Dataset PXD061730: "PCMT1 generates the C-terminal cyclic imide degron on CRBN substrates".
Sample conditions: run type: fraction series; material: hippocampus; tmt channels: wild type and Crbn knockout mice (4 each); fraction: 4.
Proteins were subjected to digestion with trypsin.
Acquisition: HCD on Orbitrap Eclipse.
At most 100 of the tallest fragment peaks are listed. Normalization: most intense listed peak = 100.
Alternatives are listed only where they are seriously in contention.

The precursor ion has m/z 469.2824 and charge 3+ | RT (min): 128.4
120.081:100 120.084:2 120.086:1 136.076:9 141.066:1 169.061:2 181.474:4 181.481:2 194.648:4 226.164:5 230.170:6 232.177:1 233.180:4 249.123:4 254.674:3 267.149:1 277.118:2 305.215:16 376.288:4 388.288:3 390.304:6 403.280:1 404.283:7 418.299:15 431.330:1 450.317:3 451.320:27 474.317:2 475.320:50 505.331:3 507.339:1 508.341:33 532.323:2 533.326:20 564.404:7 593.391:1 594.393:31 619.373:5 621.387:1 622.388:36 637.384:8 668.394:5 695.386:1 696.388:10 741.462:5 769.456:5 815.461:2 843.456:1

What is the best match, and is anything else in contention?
{"[TMTpro]-LGFFEGK[TMTpro]": 0.98}

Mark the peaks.
120.081,immonium F
475.320,b2
622.388,b3
508.341,y2
594.393,a3
451.320,y1
305.215,whole tag
418.299,b1
637.384,y3
390.304,a1
226.164,y1 2+
619.373,y3-H2O
769.456,b4
741.462,a4
249.123,internal FE-CO
254.674,y2 2+
277.118,internal FE

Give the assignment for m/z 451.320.
mz=451.320; ion=y1; description=the last residue (K), charge 1+

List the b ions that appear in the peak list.
b1, b2, b3 and b4.